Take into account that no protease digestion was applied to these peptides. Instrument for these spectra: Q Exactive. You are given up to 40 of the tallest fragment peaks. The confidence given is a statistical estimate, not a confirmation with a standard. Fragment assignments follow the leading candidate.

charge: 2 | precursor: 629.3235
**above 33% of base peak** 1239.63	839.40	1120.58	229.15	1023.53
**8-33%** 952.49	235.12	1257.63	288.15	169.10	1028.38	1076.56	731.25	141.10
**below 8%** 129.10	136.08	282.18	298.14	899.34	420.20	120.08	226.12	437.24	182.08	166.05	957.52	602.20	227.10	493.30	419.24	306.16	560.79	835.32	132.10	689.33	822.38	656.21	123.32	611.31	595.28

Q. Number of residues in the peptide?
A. Residue count: 11.

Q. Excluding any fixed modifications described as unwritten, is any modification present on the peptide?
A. No modifications to list.

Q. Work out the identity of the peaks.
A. y1 +Y = 182.08 | y5 = 595.28 | y7 +PF = 839.40 | y7^2 = 420.20 | y8 +L = 952.49 | y9 +A = 1023.53 | y10 +P = 1120.58 | y10^2 = 560.79 | b2 +HP = 235.12 | b3 +A = 306.16 | b4 +L = 419.24 | b10 = 1076.56 | y7-17 = 822.38 | b3-18 = 288.15 | b8-17^2 = 437.24 | precursor = 1257.63 | int(PA-28) = 141.10 | int(PA) = 169.10 | int(PAL) = 282.18 | immonium F = 120.08 | immonium Y = 136.08

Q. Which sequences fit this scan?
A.
1. HPALPFARGEY: 0.99

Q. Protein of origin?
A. B-cell linker protein (BLNK, Q8WV28), residues 109 to 119.

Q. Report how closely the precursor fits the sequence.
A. The expected m/z is 629.3224, making the error +1.8 ppm.